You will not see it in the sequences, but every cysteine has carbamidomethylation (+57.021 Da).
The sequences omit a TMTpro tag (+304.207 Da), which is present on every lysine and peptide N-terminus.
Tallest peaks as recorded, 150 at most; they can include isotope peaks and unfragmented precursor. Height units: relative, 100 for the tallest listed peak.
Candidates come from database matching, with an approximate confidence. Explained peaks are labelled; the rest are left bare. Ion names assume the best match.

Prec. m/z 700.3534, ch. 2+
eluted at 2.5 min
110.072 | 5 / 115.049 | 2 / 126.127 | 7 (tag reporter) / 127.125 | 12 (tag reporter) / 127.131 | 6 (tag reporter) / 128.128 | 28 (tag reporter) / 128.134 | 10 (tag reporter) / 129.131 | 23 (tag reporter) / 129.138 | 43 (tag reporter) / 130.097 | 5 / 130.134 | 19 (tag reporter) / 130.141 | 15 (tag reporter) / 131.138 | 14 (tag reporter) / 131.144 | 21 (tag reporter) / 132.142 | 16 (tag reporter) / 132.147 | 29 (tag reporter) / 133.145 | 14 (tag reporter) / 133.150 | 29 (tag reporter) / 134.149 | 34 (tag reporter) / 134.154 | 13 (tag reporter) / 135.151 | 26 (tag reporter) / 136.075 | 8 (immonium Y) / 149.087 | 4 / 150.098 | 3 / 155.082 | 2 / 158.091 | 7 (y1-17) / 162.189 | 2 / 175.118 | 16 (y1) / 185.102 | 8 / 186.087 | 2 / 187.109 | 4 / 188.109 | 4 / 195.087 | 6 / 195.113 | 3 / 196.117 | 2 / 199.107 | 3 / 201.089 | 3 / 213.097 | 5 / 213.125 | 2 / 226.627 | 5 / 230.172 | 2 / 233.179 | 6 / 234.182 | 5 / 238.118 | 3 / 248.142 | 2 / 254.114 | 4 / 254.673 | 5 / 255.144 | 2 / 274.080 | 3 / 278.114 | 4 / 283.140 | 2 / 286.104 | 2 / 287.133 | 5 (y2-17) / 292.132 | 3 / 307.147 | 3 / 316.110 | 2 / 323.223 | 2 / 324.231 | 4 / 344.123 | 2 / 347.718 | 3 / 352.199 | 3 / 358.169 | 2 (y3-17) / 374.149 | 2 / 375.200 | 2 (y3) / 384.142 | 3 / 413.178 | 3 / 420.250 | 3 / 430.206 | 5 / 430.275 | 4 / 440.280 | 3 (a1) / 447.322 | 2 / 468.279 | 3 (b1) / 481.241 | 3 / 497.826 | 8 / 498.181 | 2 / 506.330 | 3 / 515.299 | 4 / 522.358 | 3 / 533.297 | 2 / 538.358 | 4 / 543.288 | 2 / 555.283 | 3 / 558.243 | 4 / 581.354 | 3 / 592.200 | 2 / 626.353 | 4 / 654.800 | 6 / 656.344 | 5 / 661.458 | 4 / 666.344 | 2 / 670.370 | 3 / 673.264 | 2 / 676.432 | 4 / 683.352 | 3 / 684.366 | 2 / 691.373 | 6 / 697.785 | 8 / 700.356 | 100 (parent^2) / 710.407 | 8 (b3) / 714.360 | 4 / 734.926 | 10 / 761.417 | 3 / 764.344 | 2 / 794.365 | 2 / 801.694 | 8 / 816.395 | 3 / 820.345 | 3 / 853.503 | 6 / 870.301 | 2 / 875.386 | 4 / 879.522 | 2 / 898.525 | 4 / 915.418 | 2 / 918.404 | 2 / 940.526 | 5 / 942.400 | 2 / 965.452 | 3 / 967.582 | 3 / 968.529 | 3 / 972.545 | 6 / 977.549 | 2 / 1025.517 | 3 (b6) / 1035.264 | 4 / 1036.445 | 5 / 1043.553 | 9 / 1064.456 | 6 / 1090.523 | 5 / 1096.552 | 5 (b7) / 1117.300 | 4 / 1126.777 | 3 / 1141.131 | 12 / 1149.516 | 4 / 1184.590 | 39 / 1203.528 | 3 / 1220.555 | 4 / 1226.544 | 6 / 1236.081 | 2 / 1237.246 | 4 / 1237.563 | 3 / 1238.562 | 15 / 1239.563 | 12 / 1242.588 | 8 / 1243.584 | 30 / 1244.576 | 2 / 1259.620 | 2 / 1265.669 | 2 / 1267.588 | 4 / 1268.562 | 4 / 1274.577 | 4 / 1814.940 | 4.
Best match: YLEEGEAER
Confidence: strong
PTMs: only the fixed ones
Calculated monoisotopic mass: 1398.6952 Da
Share of listed intensity explained: 50%
Backbone bonds with an ion: 5 of 8
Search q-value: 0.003
Taxon: Homo sapiens
Neutral mass: 1398.692 Da

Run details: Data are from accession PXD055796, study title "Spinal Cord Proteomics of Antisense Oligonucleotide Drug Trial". The sample material stems from Homo sapiens. Recorded for this sample: run type: fraction series; material: spinal cord tissue; extract: high-pH reversed-phase peptide fraction; fraction: 23. Digestion: trypsin. Acquisition: HCD on Orbitrap Astral.